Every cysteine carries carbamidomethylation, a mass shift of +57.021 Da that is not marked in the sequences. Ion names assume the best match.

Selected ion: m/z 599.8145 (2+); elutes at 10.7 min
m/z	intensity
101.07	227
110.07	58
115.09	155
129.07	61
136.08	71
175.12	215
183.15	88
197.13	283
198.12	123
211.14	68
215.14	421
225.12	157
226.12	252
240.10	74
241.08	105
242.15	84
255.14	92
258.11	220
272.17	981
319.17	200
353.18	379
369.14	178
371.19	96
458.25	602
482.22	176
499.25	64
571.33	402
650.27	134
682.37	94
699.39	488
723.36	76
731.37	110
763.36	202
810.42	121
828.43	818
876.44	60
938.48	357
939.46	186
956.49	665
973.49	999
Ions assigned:
175.12 → y1+ +R
272.17 → y2+ +P
458.25 → y3+ +W
571.33 → y4+ +L
699.39 → y5+ +Q
828.43 → y6+ +E
956.49 → y7+ +Q
371.19 → b3+ +ELQ
255.14 → y2-NH3+
682.37 → y5-NH3+
810.42 → y6-H2O+
938.48 → y7-H2O+
939.46 → y7-NH3+
225.12 → b2-H2O+
353.18 → b3-H2O+
482.22 → b4-H2O+
723.36 → b6-H2O+
215.14 → a2+
240.10 → internal QE-H2O
242.15 → internal LQ
258.11 → internal QE
499.25 → internal LQEQ
101.07 → immonium Q
Peptide: ELQEQLWPR (99%)
Elemental formula: C54H83N15O16
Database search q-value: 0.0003

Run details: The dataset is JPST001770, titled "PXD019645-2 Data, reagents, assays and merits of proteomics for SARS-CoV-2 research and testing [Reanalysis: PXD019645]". Digestion protease: trypsin. The mass spectrometer used for acquisition was Orbitrap Fusion Lumos.